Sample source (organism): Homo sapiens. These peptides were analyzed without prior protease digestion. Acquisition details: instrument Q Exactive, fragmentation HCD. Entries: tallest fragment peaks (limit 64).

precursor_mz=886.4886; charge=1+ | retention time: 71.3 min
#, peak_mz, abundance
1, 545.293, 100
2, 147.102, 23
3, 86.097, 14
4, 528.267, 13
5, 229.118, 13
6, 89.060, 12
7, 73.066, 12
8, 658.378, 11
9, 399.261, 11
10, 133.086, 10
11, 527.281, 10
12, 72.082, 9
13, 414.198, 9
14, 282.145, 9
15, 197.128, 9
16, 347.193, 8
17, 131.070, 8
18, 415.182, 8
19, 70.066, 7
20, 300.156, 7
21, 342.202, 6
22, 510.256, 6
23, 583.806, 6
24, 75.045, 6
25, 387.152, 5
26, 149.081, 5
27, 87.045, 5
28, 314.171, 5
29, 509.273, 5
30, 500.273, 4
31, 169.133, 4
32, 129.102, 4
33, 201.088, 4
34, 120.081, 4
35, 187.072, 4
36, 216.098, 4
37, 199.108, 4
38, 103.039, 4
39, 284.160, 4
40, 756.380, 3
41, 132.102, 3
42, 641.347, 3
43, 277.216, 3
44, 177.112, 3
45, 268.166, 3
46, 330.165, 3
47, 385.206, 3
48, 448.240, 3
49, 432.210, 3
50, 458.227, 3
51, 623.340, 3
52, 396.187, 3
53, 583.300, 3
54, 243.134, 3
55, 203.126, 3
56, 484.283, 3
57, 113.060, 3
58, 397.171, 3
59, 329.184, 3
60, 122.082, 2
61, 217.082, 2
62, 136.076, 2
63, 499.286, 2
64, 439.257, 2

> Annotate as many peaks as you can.
y1 +L at 132.102 | y3 +TN at 347.193 | y4 +T at 448.240 | y5 +P at 545.293 | y6 +I at 658.378 | b2 +VE at 229.118 | b3 +I at 342.202 | b4 +P at 439.257 | b6 +TT at 641.347 | y3-18 at 329.184 | y5-18 at 527.281 | y5-17 at 528.267 | b6-18 at 623.340 | internal PT at 199.108 | internal TN at 216.098 | internal EI at 243.134 | internal PTT-18 at 282.145 | internal PTT at 300.156 | internal PTTN at 414.198 | P immonium at 70.066 | V immonium at 72.082 | L/I immonium at 86.097

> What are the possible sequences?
{"VEIPTTNL": 0.99}

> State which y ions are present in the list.
y1, y3, y4, y5 and y6.

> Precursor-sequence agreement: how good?
By calculation the m/z is 886.4880, which means an error of +0.6 ppm.

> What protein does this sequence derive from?
Zinc finger protein 292 (ZNF292, O60281), residues 1662 to 1669.